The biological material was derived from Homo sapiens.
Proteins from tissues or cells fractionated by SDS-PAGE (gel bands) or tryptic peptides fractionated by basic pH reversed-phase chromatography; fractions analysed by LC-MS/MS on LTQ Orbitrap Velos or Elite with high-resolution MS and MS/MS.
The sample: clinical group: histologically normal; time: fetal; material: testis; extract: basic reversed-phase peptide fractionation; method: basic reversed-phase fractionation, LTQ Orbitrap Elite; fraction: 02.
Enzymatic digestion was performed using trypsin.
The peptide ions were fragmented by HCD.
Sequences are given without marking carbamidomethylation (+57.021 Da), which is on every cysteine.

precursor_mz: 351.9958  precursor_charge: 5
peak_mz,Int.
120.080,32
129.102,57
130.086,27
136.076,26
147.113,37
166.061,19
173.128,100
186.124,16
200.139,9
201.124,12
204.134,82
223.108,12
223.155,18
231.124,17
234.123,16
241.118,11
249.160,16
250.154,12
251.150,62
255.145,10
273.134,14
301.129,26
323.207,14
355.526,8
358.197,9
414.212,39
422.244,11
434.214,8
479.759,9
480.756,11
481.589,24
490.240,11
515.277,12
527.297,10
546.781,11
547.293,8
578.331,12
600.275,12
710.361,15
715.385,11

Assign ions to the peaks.
147.113 → y1 +K
204.134 → y2 +G
578.331 → y5 +NLF
715.385 → y6 +H
358.197 → y6++
422.244 → y7++ +K
479.759 → y8++ +D
515.277 → y9++ +A
481.589 → y12+++ +HYI
201.124 → b2 +SI
129.102 → y1-H2O
130.086 → y1-NH3
186.124 → y2-H2O
173.128 → a2
223.155 → int LH-CO
251.150 → int LH
273.134 → int HY-CO
301.129 → int HY
414.212 → int LHY
527.297 → int ILHY
120.080 → Imm-F
136.076 → Imm-Y

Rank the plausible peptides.
SILHYIADKHNLFGK
Match confidence: 0.99
Not ruled out: none found

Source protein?
Glutathione S-transferase A4 (GSTA4, O15217), residues 70 to 84.

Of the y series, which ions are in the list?
y1, y2, y5, y6, y7, y8, y9 and y12.